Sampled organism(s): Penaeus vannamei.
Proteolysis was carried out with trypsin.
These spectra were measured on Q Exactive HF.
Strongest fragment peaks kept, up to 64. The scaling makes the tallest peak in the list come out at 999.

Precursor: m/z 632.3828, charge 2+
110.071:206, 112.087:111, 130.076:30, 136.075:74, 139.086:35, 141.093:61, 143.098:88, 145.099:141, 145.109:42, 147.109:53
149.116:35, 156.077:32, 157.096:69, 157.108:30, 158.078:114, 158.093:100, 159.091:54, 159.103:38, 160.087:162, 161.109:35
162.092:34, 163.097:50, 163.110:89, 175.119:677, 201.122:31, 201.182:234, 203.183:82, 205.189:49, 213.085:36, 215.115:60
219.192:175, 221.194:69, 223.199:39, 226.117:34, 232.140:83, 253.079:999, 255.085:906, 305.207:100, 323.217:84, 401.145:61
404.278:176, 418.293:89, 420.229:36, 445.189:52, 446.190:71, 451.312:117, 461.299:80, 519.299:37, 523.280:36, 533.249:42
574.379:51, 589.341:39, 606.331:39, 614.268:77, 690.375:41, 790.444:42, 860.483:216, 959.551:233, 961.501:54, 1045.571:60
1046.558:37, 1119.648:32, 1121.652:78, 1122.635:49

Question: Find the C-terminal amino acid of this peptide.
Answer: Arginine, symbol R.

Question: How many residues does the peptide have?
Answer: Residue count: 9.

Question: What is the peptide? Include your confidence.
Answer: [iTRAQ8plex]-VGILTVSDR
How sure: fairly confident

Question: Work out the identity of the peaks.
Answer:
R-NH3 immonium: 112.087
y(1)-H2O: 157.108
y(1)-NH3: 158.093
y(1): 175.119
b(1): 404.278
b(2): 461.299
b(3): 574.379
y(6): 690.375
y(8): 860.483

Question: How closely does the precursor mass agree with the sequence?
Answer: m/z (calc) = 632.3823; error = +0.7 ppm.

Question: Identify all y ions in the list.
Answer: y1, y6 and y8.

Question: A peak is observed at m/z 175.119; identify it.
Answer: Identity of m/z 175.119: y(1) - the last residue (R), charge 1+.